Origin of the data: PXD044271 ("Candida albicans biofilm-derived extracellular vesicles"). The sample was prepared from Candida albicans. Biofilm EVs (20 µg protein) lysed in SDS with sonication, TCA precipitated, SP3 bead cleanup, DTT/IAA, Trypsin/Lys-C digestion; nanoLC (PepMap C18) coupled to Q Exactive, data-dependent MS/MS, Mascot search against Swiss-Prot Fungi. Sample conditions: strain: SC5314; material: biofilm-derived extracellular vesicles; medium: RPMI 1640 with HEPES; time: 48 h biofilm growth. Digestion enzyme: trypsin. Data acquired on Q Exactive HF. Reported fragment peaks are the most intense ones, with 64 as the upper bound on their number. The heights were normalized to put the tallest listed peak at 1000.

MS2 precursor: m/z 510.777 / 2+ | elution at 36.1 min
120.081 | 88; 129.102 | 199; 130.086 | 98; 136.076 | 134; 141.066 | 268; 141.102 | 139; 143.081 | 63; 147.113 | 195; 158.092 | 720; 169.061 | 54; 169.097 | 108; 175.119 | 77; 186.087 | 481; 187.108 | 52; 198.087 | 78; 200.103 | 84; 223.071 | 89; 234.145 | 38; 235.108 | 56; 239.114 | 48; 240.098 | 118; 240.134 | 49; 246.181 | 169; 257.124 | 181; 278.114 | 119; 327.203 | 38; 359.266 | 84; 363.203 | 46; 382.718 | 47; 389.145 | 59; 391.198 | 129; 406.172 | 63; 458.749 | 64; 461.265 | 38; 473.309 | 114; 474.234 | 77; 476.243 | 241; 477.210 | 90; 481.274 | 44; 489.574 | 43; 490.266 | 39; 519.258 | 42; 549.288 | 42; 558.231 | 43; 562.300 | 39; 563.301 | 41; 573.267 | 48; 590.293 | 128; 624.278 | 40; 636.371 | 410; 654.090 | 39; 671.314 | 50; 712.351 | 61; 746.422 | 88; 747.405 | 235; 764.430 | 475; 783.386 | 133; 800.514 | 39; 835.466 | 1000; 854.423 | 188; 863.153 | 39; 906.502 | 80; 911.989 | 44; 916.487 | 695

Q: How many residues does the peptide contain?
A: 9 amino acid residues.

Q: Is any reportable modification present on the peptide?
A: The answer is no.

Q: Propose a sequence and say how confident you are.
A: {"NAAQYNIVK": "99%"}

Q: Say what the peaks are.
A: [(129.102, "y1-H2O"), (130.086, "y1-NH3"), (136.076, "Y immonium"), (143.081, "int. AA"), (147.113, "y1"), (158.092, "a2"), (169.061, "b2-NH3"), (186.087, "b2"), (200.103, "int. AQ"), (239.114, "b3-H2O"), (240.098, "b3-NH3"), (246.181, "y2"), (257.124, "b3"), (278.114, "int. YN"), (327.203, "int. NIV"), (359.266, "y3"), (382.718, "y6 2+"), (391.198, "int. YNI"), (406.172, "int. QYN"), (473.309, "y4"), (477.210, "int. AQYN"), (490.266, "int. YNIV"), (519.258, "int. QYNI"), (636.371, "y5"), (747.405, "y6-NH3"), (764.430, "y6"), (835.466, "y7"), (906.502, "y8")]
Probable second peptide in the scan: APAAYSDLSK/2 at m/z 511.76, with b2 169.097, y2 234.145, b3 240.134, b5 474.234, y5 549.288, y6 712.351, y7 783.386, y8 854.423